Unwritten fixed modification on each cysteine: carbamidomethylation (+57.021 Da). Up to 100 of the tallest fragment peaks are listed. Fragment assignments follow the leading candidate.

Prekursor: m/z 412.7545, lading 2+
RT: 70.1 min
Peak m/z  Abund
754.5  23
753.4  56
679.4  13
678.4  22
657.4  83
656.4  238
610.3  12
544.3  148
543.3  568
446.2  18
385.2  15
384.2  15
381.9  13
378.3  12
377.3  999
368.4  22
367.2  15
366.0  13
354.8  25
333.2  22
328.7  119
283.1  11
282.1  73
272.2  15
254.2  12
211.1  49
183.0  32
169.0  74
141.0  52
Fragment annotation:
m/z 333.2: y2 +WK
m/z 446.2: y3 +L
m/z 543.3: y4 +P
m/z 656.4: y5 +L
m/z 328.7: y5++
m/z 753.4: y6 +P
m/z 377.3: y6++
m/z 169.0: b2 +AP
m/z 282.1: b3 +L
m/z 678.4: b6 +PLW
m/z 141.0: a2
m/z 254.2: a3
m/z 544.3: y4 isotope
m/z 657.4: y5 isotope
m/z 679.4: b6 isotope
m/z 754.5: y6 isotope
Assignment: APLPLWK - very high
Modifications: none | Elemental formula: C42H65N9O8 | Theoretical neutral mass: 823.4956 Da | Error: -1.4 ppm | Matched intensity: 91% | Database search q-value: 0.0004 | Neutral mass: 823.494 Da | Cleavage: one end was not made by the enzyme

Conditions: The study covers Mesomycoplasma hyopneumoniae 232 and Mycoplasma feriruminatoris. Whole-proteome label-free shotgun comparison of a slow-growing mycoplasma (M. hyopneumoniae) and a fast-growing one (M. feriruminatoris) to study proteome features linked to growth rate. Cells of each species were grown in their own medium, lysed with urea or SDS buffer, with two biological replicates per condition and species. Sample details: strain: 232; material: cells; medium: Hayflick medium without glucose with 0.5% sodium pyruvate; time: 48 h growth. The protein sample was treated with trypsin for digestion. Spectra were recorded on LTQ Orbitrap Velos using CID fragmentation. Fragment tolerance: 0.5 m/z.